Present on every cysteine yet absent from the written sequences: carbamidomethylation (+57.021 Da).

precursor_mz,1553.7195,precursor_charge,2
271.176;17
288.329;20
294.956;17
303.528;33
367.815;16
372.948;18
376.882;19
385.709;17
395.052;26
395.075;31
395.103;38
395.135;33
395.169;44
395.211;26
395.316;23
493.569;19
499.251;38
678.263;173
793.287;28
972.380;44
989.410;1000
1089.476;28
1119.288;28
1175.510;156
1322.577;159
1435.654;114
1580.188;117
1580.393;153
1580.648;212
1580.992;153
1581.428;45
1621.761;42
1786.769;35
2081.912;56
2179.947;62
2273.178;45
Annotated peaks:
  678.263 y6
  793.287 y7 +D
  989.410 y9 +PV
  1175.510 y11 +SV
  1322.577 y12 +F
  1435.654 y13 +I
  1621.761 y15 +SV
  2081.912 y19
  972.380 y9-NH3
  271.176 a3
  499.251 int(PSSVQ)
Hits:
1. ANLEPSSVQVSEDESVIFSVPVDCGNGDR, probability 0.90
Modifications: only the fixed ones; Molecular formula: C129H204N36O51S; Error: +1.5 ppm; Intensity explained: 59%; Bond coverage: 8 of 28; Source protein: Putative titin (G4V6G9); Residues: 293-321; Precursor neutral mass: 3105.424 Da

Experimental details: Species of origin: Schistosoma mansoni. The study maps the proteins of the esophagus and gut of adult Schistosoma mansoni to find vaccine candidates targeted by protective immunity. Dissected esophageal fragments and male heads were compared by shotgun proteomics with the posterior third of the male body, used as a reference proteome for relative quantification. The sample: material: esophageal fragment; time: adult, 45 days after mouse infection. Proteins were proteolysed with trypsin.